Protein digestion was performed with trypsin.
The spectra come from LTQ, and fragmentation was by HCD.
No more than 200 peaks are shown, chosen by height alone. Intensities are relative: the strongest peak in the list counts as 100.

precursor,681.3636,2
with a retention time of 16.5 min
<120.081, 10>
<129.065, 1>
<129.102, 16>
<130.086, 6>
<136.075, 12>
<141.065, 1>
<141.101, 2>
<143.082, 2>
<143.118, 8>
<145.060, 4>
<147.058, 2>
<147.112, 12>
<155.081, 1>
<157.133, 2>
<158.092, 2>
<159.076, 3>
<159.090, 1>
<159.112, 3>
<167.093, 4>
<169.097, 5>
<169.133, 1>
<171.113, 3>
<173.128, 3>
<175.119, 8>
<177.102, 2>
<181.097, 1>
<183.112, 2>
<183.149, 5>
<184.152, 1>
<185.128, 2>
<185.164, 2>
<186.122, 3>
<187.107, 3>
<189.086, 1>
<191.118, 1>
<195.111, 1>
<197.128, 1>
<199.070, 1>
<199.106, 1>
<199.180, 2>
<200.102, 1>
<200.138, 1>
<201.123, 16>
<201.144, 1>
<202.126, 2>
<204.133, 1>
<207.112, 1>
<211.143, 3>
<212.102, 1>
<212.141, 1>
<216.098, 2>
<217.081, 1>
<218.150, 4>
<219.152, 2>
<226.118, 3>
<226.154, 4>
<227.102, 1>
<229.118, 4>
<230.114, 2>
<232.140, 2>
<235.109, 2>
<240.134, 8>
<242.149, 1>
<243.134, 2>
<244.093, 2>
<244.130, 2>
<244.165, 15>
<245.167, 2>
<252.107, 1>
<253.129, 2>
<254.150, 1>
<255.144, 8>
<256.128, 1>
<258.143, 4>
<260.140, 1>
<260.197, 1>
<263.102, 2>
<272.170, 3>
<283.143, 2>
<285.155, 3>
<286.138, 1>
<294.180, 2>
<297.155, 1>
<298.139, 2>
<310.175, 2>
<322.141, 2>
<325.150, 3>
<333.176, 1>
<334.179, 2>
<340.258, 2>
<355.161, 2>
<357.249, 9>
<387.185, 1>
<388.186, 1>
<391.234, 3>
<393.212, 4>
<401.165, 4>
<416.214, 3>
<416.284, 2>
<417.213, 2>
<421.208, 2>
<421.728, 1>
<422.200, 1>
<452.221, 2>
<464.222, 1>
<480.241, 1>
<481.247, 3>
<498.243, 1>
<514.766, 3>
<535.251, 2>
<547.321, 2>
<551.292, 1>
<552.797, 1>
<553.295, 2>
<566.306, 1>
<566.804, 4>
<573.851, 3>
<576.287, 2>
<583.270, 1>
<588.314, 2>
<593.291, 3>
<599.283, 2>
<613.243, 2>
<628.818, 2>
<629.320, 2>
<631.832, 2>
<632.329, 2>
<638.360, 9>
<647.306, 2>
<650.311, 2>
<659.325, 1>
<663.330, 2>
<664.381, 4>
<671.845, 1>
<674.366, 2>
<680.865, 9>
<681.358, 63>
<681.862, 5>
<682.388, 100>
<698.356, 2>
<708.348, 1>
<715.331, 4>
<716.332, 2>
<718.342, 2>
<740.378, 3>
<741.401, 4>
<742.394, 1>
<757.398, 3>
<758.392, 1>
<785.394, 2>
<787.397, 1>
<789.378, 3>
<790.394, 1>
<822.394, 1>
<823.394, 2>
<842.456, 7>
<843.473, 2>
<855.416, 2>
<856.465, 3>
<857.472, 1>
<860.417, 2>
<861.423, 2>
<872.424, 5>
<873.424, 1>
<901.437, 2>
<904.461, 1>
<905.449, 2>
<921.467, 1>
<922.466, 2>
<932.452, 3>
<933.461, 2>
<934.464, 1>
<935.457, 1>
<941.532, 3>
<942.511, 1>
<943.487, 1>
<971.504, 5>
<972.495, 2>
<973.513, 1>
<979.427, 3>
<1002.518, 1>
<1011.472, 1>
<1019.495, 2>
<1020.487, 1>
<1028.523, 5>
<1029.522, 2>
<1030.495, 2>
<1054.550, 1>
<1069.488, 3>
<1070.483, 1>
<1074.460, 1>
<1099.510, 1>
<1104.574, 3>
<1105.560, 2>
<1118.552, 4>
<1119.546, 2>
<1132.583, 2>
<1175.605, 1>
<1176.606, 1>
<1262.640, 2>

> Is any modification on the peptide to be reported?
Yes, list carbamidomethylation on H7.

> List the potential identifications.
1) VSAYVTH(+57.02)GVFPK (strong)

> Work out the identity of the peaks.
* 681.358 = parent++
* 129.102 = y1-H2O
* 244.165 = y2
* 147.112 = y1
* 136.075 = Imm-Y
* 120.081 = Imm-F
* 240.134 = b3-H2O
* 842.456 = y7
* 130.086 = y1-NH3
* 681.862 = parent++ iso1
* 872.424 = b8
* 971.504 = b9
* 169.097 = b2-H2O
* 741.401 = y6
* 258.143 = b3
* 393.212 = a4
* 1118.552 = b10
* 226.154 = y2-H2O
* 391.234 = y3
* 941.532 = y8
* 187.107 = b2
* 159.112 = a2
* 1104.574 = y9
* 632.329 = y11++ iso1
* 631.832 = y11++
* 588.314 = y10++
* 452.221 = internal-VTH(+57.02)G
* 1119.546 = b10 iso1
* 322.141 = internal-SAY
* 547.321 = y5
* 1262.640 = y11
* 421.208 = b4
* 553.295 = y9++ iso1
* 245.167 = y2 iso1
* 1176.606 = y10 iso1
* 1175.605 = y10
* 552.797 = y9++
* 421.728 = y7++
* 873.424 = b8 iso1
* 498.243 = internal-H(+57.02)GVF

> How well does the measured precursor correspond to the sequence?
By calculation the m/z is 681.3642, which means an error of -0.9 ppm.

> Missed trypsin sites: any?
It has none.